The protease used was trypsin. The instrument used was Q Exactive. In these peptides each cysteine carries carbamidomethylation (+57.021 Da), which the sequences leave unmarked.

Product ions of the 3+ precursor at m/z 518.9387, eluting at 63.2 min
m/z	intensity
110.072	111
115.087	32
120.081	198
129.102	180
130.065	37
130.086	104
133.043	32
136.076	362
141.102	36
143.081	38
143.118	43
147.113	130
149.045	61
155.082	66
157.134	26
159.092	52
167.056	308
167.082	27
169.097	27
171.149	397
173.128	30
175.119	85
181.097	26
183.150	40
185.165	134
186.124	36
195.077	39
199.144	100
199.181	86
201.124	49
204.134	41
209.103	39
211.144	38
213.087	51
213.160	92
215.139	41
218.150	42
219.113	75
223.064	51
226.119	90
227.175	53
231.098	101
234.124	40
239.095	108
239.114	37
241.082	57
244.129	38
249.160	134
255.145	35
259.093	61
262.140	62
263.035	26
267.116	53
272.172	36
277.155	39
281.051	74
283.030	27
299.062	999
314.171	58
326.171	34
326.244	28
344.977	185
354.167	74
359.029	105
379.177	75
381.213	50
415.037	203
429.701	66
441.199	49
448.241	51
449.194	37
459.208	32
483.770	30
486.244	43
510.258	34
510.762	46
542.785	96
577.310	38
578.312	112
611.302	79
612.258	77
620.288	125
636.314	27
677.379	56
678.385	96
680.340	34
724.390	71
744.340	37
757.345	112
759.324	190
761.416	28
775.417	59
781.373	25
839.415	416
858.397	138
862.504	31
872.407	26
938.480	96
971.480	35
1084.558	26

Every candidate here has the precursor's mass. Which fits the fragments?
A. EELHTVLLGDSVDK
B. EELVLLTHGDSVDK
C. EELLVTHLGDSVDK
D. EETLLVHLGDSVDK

B
Ion types: b and y; matched: 5 for A, 13 for B, 7 for C and 5 for D.

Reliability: 99%
What each peak is:
y1	147.113
y2	262.140
y4	448.241
y6	620.288
y7	757.345
y7++	379.177
y8	858.397
y8++	429.701
y9	971.480
y9++	486.244
y10	1084.558
y10++	542.785
b2	259.093
y1-H2O	129.102
y1-NH3	130.086
y2-H2O	244.129
b2-H2O	241.082
b3-H2O	354.167
a2	231.098
Imm-H	110.072